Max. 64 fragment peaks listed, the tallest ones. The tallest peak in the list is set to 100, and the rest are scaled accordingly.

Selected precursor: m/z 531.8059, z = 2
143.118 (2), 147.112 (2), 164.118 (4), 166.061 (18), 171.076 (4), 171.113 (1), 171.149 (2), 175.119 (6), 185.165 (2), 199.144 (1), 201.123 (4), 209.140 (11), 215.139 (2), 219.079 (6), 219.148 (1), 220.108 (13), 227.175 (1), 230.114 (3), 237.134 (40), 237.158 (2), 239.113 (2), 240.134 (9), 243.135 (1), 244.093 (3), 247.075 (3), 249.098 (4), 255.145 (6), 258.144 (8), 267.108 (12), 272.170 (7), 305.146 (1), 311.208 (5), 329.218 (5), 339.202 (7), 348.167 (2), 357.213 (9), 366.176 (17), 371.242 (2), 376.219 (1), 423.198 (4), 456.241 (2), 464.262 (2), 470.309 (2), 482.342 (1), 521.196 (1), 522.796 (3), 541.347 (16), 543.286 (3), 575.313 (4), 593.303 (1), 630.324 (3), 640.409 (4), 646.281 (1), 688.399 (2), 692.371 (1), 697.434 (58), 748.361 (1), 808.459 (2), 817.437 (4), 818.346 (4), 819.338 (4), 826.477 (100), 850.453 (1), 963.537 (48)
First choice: VHEGVAVVPR
Match probability: 99%
Could also be: nothing close
Monoisotopic mass: 1061.5982 Da; Error: -0.9 ppm; Share of listed intensity explained: 70%; Bond coverage: 9 of 9; Protein's organism: Homo sapiens; Neutral mass: 1061.597 Da; Peptide ends: one end was not made by the enzyme
Fragment ions: 143.118: int VA-CO, 171.113: int VA, 171.149: int VV-CO, 175.119: y1+, 199.144: int VV, 209.140: a2+, 237.134: b2+, 239.113: int HE-CO, 249.098: int HE-H2O, 255.145: y2-NH3+, 267.108: int HE, 272.170: y2+, 348.167: b3-H2O+, 366.176: b3+, 371.242: y3+, 423.198: b4+, 470.309: y4+, 522.796: prec-H2O++, 541.347: y5+, 593.303: b6+, 640.409: y6+, 692.371: b7+, 697.434: y7+, 808.459: y8-H2O+, 826.477: y8+, 963.537: y9+

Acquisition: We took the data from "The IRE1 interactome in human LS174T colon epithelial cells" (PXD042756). Species sampled: Homo sapiens. Sample details: strain: LS174T; material: colon epithelial cell line. Digestion protease: trypsin. The instrument in this experiment was Q Exactive. The software merged each recognised isotope cluster into one peak at charge 1.